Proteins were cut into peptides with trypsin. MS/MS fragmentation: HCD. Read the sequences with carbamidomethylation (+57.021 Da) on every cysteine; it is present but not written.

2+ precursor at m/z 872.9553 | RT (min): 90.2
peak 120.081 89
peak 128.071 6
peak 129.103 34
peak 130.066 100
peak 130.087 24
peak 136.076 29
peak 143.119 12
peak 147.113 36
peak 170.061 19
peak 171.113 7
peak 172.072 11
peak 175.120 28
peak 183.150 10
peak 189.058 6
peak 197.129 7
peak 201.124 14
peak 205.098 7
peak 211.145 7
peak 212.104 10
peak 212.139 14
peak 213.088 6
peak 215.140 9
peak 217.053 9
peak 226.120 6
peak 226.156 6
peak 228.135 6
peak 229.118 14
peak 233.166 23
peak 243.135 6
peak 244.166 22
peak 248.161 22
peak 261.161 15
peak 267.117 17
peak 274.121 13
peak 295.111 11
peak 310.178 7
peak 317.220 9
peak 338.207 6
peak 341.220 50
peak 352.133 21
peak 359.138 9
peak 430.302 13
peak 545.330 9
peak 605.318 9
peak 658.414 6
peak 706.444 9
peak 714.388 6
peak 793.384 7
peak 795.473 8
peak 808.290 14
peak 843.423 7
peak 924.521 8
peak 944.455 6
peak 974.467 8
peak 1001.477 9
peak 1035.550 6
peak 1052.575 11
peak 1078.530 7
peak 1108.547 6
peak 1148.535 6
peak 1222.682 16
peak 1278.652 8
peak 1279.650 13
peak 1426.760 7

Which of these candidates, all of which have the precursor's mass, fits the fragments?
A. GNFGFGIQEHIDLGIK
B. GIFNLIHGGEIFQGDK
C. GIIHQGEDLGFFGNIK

The peptide is GNFGFGIQEHIDLGIK (A).

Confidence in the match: firm, 99%
Fragment annotation: {"120.081": "imm. F", "129.103": "y_1-H2O", "130.087": "y_1-NH3", "147.113": "y_1", "172.072": "b_2", "317.220": "y_3", "359.138": "b_4-NH3", "430.302": "y_4", "545.330": "y_5", "658.414": "y_6", "795.473": "y_7", "924.521": "y_8", "1035.550": "y_9-NH3", "1052.575": "y_9", "1222.682": "y_11", "1426.760": "y_13"}